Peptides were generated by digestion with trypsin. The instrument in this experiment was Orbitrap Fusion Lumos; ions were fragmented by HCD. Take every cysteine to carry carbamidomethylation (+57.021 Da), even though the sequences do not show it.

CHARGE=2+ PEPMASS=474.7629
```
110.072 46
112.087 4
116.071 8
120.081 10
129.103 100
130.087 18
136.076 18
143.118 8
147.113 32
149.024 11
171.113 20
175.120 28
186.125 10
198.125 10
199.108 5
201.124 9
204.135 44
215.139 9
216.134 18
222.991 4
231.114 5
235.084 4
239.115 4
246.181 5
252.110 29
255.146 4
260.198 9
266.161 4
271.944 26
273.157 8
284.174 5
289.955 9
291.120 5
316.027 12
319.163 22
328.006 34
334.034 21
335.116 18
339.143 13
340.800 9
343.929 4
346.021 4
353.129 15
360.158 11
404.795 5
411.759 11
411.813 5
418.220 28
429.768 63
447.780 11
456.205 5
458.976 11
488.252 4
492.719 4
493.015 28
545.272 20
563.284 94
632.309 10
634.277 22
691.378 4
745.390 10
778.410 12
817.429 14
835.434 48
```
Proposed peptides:
- IGSKPFN(+0.98)GK (prob. 99%)
Molecular formula: C43H69N11O13
Monoisotopic mass: 947.5076 Da
Matched intensity: 46%
Bond coverage: 7 of 8
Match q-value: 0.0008
Observed mass: 947.511 Da
Stretches of unproven order: P5-F6
Matched peaks: y1 at 147.113, y2 at 204.135, y3 at 319.163, y5 at 563.284, y6 at 691.378, y7 at 778.410, y8 at 835.434, y8++ at 418.220, b2 at 171.113, b7 at 745.390, y1-H2O at 129.103, y1-NH3 at 130.087, y2-H2O at 186.125, y8-H2O at 817.429, a2 at 143.118, internal-GSK-H2O at 255.146, internal-GSK at 273.157, internal-PFN(+0.98) at 360.158, internal-KPFN(+0.98) at 488.252, imm. F at 120.081